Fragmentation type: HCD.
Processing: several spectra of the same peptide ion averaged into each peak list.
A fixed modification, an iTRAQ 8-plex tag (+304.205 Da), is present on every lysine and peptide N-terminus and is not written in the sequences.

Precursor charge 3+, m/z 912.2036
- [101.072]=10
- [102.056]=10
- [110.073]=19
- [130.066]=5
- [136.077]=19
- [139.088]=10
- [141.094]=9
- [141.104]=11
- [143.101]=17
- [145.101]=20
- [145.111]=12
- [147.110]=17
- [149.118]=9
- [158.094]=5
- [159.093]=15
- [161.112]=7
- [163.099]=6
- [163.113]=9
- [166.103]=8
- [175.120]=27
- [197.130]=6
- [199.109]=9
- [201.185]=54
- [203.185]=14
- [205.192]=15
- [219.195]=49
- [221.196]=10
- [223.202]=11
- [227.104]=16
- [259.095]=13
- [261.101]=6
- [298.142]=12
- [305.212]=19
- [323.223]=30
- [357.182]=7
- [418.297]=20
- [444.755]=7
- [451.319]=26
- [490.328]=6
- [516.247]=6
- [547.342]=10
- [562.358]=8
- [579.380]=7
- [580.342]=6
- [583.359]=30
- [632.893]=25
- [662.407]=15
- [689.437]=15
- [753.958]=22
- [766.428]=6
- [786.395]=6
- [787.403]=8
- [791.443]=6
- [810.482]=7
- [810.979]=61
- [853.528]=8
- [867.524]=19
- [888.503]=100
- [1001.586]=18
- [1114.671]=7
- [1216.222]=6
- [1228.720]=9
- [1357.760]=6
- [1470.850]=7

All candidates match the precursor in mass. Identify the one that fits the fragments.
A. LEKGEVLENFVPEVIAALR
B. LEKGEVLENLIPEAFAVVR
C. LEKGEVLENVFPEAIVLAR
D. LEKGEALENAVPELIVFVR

The answer is B. Tally of matched b and y ions: 13 for A, 19 for B, 13 for C and 5 for D.

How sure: near certain
What each peak is:
102.056	imm(E)
158.094	y1-NH3
175.120	y1
199.109	int PE-CO
227.104	int PE
298.142	int PEA
305.212	whole tag
357.182	int LEN
418.297	b1
444.755	y8 2+
490.328	b3 2+
516.247	int PEAFA
547.342	b2
562.358	int EK
583.359	b5 2+
632.893	b6 2+
662.407	y6
689.437	b7 2+
753.958	b8 2+
791.443	y7
810.979	b9 2+
867.524	b10 2+
888.503	y8
1001.586	y9
1114.671	y10
1228.720	y11
1357.760	y12
1470.850	y13